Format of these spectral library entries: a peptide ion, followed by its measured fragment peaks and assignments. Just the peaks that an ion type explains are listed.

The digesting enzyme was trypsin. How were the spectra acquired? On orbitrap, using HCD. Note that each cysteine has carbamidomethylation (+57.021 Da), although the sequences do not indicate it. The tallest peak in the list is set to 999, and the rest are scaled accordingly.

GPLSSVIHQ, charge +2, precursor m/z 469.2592
101.07   216 <immonium Q>
110.07   452 <immonium H>
127.09   847 <a(2)>
147.08   95 <y(1)>
155.08   999 <b(2)>
284.13   552 <y(2)>
397.22   81 <y(3)>
670.35   245 <y(6)>
783.43   65 <y(7)>
Confidence: 99%

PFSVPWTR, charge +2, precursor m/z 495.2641
120.08   999 <immonium F>
159.09   201 <immonium W>
175.12   174 <y(1)>
217.13   408 <a(2)>
245.13   162 <b(2)>
314.15   51 <b(3)-H2O>
332.16   148 <b(3)>
542.27   51 <y(4)-NH3>
559.30   316 <y(4)>
658.36   69 <y(5)>
745.40   289 <y(6)>
892.46   202 <y(7)>
Confidence: 99%